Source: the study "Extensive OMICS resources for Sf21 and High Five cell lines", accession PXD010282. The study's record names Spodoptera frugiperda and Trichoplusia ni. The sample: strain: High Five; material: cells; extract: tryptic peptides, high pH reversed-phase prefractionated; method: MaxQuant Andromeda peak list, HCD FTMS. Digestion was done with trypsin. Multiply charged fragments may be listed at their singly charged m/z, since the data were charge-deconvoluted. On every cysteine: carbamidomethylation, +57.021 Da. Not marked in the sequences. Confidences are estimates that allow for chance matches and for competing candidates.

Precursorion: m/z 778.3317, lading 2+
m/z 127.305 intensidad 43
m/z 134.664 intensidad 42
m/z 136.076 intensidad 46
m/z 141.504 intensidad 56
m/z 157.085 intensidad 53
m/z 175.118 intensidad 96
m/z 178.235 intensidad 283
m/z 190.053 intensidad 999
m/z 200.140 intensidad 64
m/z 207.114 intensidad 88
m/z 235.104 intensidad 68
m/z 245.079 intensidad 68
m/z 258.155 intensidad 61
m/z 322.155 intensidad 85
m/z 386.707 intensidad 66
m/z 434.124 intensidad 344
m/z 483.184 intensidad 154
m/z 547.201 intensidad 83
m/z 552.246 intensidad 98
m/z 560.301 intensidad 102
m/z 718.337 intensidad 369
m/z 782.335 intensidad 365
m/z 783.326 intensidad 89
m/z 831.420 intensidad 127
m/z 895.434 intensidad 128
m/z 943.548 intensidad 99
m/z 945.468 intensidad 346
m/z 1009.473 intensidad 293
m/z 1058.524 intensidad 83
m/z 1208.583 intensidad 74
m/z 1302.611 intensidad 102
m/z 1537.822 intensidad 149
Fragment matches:
* 175.118 = y1
* 190.053 = b1
* 245.079 = internal-ED
* 258.155 = y2-CH4SO
* 322.155 = y2
* 434.124 = b3
* 547.201 = b4
* 552.246 = y4
* 718.337 = y6-CH4SO
* 782.335 = y6
* 831.420 = y7-CH4SO
* 895.434 = y7
* 945.468 = y8-CH4SO
* 1009.473 = y8
* 1302.611 = y11-CH4SO
Best match: (+42.01)-M(+15.99)EDLNLTETEM(+15.99)R (0.99)
Error: -3.4 ppm
Intensity explained: 70%
Bonds covered: 8 of 11
Neutral mass: 1554.649 Da